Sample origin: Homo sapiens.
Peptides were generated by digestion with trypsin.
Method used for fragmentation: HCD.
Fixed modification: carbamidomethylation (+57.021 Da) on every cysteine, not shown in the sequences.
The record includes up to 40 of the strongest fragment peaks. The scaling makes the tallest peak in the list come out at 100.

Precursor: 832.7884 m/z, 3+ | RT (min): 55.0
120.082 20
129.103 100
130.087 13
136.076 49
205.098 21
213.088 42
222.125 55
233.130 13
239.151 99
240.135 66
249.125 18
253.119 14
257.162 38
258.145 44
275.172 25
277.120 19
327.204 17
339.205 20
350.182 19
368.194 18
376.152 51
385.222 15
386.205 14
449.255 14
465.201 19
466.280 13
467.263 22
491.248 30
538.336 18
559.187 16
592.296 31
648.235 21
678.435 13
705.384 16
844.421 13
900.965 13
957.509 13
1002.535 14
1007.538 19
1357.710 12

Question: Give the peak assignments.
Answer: y2 +QK = 275.17 | y4 +SE = 491.25 | y5 +T = 592.30 | y6 +L = 705.38 | y11 = 1357.71 | y14 2+ +SQD = 844.42 | y15 2+ +L = 900.97 | y16 2+ +I = 957.51 | b2 +QK = 257.16 | b3 +Q = 385.22 | y1-H2O = 129.10 | y1-NH3 = 130.09 | y2-NH3 = 258.15 | y3-H2O = 386.21 | b2-H2O = 239.15 | b2-NH3 = 240.14 | b3-NH3 = 368.19 | b4-H2O = 466.28 | b4-NH3 = 467.26 | b6-H2O = 678.44 | internal-QVV = 327.20 | Imm-F = 120.08 | Imm-Y = 136.08

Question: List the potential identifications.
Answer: QKQVVILSQDSFYRVLTSEQK (prob. 99%)

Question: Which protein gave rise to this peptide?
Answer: Uridine-cytidine kinase 2 (UCK2, Q9BZX2), residues 53 to 73.